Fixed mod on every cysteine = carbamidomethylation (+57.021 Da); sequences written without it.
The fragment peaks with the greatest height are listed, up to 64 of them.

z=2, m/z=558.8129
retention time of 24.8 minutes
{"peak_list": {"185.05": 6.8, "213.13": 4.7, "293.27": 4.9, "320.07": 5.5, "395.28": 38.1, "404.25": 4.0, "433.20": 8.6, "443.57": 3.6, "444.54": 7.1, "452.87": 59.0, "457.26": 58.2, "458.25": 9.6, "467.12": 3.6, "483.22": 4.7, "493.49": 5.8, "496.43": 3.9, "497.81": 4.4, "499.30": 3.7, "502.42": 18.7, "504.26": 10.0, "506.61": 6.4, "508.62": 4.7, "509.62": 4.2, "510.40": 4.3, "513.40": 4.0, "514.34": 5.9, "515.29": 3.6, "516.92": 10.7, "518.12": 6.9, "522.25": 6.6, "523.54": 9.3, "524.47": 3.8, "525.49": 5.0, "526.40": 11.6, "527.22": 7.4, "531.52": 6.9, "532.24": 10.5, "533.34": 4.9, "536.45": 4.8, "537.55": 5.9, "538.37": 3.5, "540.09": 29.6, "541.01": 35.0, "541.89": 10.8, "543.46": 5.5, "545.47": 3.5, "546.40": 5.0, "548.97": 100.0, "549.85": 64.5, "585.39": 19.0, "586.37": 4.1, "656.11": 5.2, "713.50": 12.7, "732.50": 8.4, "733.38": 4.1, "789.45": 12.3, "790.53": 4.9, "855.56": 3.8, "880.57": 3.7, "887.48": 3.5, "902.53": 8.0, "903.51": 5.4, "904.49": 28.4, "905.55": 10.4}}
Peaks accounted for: 457.26 y4, 585.39 y5, 732.50 y6, 789.45 y7, 395.28 y7++, 904.49 y8, 452.87 y8++, 502.42 y9++, 213.13 b2, 532.24 b5, 887.48 y8-NH3, 514.34 b5-H2O, 504.26 a5, 458.25 y4 M+1, 533.34 b5 M+1, 586.37 y5 M+1, 733.38 y6 M+1, 790.53 y7 M+1, 905.55 y8 M+1
Best candidate: LVDGFKPGQR
Estimated confidence: high, 99%
Theoretical neutral mass: 1115.6087 Da; Explained intensity: 40%; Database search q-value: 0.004; Source protein: DNA topoisomerase 2-beta (TOP2B, Q02880); Location: 739-748; Peptide ends: one end was not made by the enzyme; Order not fixed by the main ion series: P7-R10

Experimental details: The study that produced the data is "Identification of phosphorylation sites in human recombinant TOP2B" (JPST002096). The sample originates from Homo sapiens. In vitro kinase assay, SDS-PAGE, TOP2B band excised; in-gel reduction (TCEP), alkylation (iodoacetamide), trypsin digestion; nano C18 LC, 60 min gradient; LTQ-Orbitrap Velos Pro, positive mode, top-10 data-dependent CID; Mascot phosphosite search. The sample: strain: HEK293 (protein source); material: recombinant deubiquitinated TOP2B protein, gel band; method: nano C18 LC-MS/MS, LTQ-Orbitrap Velos Pro, CID top-10. The digestion used trypsin. Tandem mass spectra were obtained by CID. Fragment m/z values are accurate only to about 0.5.